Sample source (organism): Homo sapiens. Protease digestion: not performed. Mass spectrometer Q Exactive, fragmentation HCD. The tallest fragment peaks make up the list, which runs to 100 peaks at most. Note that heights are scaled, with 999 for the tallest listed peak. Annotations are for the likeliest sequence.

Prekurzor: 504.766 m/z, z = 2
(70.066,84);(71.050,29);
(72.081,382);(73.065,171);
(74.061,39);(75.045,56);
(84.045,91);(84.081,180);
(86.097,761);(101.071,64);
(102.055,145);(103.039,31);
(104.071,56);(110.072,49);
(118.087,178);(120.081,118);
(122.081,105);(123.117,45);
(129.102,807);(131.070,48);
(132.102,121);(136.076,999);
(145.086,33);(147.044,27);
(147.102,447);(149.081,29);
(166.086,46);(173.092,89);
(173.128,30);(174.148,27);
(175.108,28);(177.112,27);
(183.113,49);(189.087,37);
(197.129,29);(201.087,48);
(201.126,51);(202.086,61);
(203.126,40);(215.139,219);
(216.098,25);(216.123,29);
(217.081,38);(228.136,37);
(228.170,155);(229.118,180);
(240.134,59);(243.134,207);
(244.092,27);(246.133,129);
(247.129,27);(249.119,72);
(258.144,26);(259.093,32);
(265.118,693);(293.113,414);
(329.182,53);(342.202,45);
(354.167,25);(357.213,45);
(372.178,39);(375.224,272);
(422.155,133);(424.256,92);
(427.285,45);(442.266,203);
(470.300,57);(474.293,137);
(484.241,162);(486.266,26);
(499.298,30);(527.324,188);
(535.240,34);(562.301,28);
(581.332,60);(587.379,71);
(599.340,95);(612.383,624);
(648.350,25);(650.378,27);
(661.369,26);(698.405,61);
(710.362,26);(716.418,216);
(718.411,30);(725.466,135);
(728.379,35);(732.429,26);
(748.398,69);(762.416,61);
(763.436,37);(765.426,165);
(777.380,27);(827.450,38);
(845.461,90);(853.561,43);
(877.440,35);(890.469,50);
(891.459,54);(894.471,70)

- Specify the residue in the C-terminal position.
  V (valine).

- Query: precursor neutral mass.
  It comes to 1007.517 Da, via (m/z − 1.00728) × 2.

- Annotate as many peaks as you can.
  118.09 [y(1)], 247.13 [y(2)], 375.22 [y(3)], 474.29 [y(4)], 587.38 [y(5)], 716.42 [y(6)], 845.46 [y(7)], 293.11 [b(2)], 422.16 [b(3)], 535.24 [b(4)], 229.12 [y(2)-H2O], 357.21 [y(3)-H2O], 698.41 [y(6)-H2O], 827.45 [y(7)-H2O], 265.12 [a(2)], 215.14 [internal-EI-CO], 228.17 [internal-VK], 240.13 [internal-KE-H2O], 243.13 [internal-EI], 258.14 [internal-KE], 259.09 [internal-EE], 342.20 [internal-EIV], 354.17 [internal-EEI-H2O], 372.18 [internal-EEI], 470.30 [internal-EIVK], 72.08 [immonium V], 84.05 [immonium E-H2O], 84.08 [immonium K-NH3], 86.10 [immonium L/I], 102.06 [immonium E], 136.08 [immonium Y]

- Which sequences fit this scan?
  YEEIVKEV
Certainty: 99%
Other candidates: nothing close

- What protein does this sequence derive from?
  Elongation factor 1-alpha 1 (EEF1A1, P68104), residues 167 to 174; the same sequence is also encoded elsewhere (other genes: 1).